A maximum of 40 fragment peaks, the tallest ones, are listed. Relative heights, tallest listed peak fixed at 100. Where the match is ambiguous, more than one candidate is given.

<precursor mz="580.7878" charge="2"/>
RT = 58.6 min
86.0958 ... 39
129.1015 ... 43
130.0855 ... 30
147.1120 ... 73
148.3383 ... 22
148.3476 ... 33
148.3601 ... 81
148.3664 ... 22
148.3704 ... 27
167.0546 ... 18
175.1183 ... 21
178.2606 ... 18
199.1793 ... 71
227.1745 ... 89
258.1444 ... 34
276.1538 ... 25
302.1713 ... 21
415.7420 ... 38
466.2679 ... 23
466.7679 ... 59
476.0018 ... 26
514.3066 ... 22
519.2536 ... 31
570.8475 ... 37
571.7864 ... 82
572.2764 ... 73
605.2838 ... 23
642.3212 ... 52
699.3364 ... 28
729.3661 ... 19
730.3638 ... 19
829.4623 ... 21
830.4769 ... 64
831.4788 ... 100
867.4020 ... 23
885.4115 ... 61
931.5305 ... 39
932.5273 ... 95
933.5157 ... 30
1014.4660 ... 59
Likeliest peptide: QRIEDGWEK
How sure: very likely
Modified residues: none; Elemental formula: C50H77N15O17; Mass error: -1.0 ppm; Matched intensity: 39%; Bonds covered: 4 of 8; Residues whose order the peaks leave open: Q1-D5
Annotation:
mz,ion
571.7864,prec-H2O 2+
572.2764,prec-NH3 2+
147.1120,y1
885.4115,b7
1014.4660,b8
642.3212,b5
129.1015,y1-H2O
86.0958,immonium L/I
258.1444,y2-H2O
519.2536,y4
130.0855,y1-NH3
699.3364,b6
276.1538,y2
867.4020,b7-H2O

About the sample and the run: Experimental condition: organism: Saccharomyces cerevisiae. Proteolytic enzyme: trypsin. Peptides were fragmented with HCD.